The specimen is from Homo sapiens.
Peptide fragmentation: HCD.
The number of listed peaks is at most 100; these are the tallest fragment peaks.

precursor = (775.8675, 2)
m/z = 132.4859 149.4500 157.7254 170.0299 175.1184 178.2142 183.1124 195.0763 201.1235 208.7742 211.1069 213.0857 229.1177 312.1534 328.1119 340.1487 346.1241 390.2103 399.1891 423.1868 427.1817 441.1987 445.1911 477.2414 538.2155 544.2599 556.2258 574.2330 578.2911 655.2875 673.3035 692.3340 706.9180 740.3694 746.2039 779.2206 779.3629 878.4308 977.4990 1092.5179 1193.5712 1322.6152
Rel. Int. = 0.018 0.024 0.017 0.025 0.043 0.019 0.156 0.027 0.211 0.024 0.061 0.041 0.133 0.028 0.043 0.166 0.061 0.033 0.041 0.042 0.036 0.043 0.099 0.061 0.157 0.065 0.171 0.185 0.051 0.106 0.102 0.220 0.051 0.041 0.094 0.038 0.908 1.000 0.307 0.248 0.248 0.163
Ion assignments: 175.1184 is y(1), 201.1235 is a(2), 211.1069 is b(2)-H2O, 229.1177 is b(2), 328.1119 is int ETD-H2O, 340.1487 is b(3)-H2O, 346.1241 is int ETD, 390.2103 is y(4), 441.1987 is b(4)-H2O, 445.1911 is int VETD, 477.2414 is y(5), 556.2258 is b(5)-H2O, 574.2330 is b(5), 578.2911 is y(6), 655.2875 is b(6)-H2O, 673.3035 is b(6), 692.3340 is y(7), 779.3629 is y(8), 878.4308 is y(9), 977.4990 is y(10), 1092.5179 is y(11), 1193.5712 is y(12), 1322.6152 is y(13)
Rank 1: EVETDVVSNTSGSAR
Posterior probability: 99%
Calculated monoisotopic mass: 1549.7220 Da
Precursor mass error: -1.0 ppm
Intensity explained: 83%
Source protein: Exosome complex component RRP42 (EXOSC7, Q15024)
Position in protein: 36-50
Taxon: Homo sapiens
Precursor neutral mass: 1549.720 Da
Residues the ladder does not order: E1-V2, G12-A14